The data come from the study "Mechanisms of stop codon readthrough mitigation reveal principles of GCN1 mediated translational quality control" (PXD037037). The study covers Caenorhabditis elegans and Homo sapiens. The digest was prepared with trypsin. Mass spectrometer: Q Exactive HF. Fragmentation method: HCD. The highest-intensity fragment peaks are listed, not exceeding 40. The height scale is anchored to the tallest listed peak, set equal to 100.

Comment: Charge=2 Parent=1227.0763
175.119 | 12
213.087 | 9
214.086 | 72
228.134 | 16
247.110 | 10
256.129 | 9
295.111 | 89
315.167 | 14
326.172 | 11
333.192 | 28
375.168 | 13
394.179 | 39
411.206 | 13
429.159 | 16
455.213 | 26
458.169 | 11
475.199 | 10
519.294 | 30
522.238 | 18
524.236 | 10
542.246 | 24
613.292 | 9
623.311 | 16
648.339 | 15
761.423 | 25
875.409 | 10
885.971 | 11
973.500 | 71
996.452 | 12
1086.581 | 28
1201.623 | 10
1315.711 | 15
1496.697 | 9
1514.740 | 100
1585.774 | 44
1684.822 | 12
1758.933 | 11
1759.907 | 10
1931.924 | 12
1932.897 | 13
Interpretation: FM[Oxidation]VQSC[Carbamidomethyl]VAPSEDLPDLESVWK (prob. 99%)
Calculated monoisotopic mass: 2452.1290 Da
Matched intensity: 74%
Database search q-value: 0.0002
Protein: Major sperm protein (vpr-1, O44782)
Neutral mass: 2452.138 Da
Explained peaks: int(PD) (213.09) | int(VQ) (228.13) | int(M[Oxidation]V) (247.11) | int(APS) (256.13) | b2+ (295.11) | int(VQS) (315.17) | int(DLP) (326.17) | y2+ (333.19) | int(M[Oxidation]VQ) (375.17) | b3+ (394.18) | int(PSED) (429.16) | int(EDLP) (455.21) | int(VQSC[Carbamidomethyl]) (475.20) | y4+ (519.29) | b4+ (522.24) | int(PSEDL) (542.25) | y5+ (648.34) | y6+ (761.42) | b8-CH4SO+ (875.41) | y8+ (973.50) | y9+ (1086.58) | y10+ (1201.62) | y13+ (1514.74) | y14+ (1585.77) | y17+ (1931.92)